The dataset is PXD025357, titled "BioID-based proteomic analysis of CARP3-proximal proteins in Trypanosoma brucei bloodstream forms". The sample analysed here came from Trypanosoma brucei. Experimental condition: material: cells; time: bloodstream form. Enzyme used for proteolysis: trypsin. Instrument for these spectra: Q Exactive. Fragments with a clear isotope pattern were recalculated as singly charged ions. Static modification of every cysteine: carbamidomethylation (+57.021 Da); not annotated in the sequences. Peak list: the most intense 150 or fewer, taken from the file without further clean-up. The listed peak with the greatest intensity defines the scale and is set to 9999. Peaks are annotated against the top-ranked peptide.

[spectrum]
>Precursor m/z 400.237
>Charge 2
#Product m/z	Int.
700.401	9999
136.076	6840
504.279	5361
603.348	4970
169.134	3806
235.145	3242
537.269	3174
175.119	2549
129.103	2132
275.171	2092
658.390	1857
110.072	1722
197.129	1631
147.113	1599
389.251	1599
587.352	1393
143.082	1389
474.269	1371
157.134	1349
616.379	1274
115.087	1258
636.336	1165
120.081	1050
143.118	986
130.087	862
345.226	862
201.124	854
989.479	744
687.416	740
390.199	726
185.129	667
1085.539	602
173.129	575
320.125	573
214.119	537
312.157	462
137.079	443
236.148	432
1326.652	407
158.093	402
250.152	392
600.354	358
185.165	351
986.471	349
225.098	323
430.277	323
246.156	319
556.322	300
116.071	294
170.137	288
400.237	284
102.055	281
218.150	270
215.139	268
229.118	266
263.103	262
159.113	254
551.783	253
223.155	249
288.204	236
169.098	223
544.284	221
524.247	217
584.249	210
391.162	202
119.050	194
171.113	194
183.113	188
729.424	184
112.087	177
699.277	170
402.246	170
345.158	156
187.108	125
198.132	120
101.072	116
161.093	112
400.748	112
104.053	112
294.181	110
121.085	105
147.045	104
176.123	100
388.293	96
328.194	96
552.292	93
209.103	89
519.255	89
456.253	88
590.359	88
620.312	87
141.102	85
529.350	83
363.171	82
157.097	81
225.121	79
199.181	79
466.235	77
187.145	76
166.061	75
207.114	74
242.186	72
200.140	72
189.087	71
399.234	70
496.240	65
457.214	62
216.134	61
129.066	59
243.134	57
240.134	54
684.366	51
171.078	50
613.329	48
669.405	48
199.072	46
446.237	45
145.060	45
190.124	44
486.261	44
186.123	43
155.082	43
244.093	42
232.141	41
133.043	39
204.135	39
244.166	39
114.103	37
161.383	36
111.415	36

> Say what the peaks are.
175.119 [y1 +R], 389.251 [y3 +LT], 504.279 [y4 +D], 603.348 [y5 +V], 700.401 [y6 +P], 197.129 [b2 +VP], 158.093 [y1-NH3], 169.134 [a2], 400.237 [prec 2+], 312.157 [internal PVD], 112.087 [immonium R-NH3], 170.137 [a2 isotope], 176.123 [y1 isotope], 198.132 [b2 isotope]

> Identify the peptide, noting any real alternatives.
VPVDLTR (very high)

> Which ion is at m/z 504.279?
The annotation at m/z 504.279 is y4, which stands for the last 4 residues (DLTR), charge 1+.

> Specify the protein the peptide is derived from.
C3H1-type domain-containing protein (Tb09.211.1130, Q38E42), residues 268 to 274.

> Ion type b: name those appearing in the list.
b2.

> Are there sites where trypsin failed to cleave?
It has none.